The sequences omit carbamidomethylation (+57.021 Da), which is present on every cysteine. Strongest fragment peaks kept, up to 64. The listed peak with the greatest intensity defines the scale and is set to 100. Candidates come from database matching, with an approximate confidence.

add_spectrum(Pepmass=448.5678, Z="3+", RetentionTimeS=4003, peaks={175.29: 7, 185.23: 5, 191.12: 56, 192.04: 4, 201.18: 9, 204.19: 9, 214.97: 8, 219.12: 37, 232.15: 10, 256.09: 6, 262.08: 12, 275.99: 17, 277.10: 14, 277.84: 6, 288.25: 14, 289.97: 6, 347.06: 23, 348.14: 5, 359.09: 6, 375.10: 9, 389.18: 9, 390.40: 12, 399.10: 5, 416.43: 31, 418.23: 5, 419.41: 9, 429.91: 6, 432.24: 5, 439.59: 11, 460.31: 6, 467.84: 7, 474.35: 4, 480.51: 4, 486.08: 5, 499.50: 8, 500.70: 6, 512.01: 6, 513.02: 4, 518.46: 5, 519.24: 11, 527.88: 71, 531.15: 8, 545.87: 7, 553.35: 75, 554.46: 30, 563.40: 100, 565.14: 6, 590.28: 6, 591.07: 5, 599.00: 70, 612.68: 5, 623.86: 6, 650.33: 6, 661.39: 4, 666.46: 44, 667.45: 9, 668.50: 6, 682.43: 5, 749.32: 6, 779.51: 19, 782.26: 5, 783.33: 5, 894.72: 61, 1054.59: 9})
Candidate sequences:
  FAACDLLHQLR, confident, 99%
Formula: C59H94N18O16S
Bond coverage: 10 of 10
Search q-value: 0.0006
From protein: Adenine phosphoribosyltransferase (Aprt, P08030)
Organism: Mus musculus
Measured neutral mass: 1342.682 Da
Peptide ends: one end was not made by the enzyme
Order not shown by the fragments: none
Peak annotations: 175.29 is y1, 191.12 is a2, 201.18 is b2-H2O, 219.12 is b2, 288.25 is y2, 390.40 is y6 2+, 416.43 is y3, 432.24 is b4-H2O, 527.88 is y8 2+, 553.35 is y4, 554.46 is y4 13C, 563.40 is y9 2+, 565.14 is b5, 599.00 is y10 2+, 666.46 is y5, 667.45 is y5 13C, 779.51 is y6, 894.72 is y7, 1054.59 is y8

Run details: Sample: Mus musculus. Recorded for this sample: material: oncogene-expressing (E1A, HRas G12V) mouse embryonic fibroblasts; genotype: control shRNA (Renilla); medium: DMEM with 10% FBS. Enzymatic digestion was performed using trypsin. MS instrument: Orbitrap Eclipse | fragmentation: HCD. MS2 resolution: low (0.5 m/z tolerance).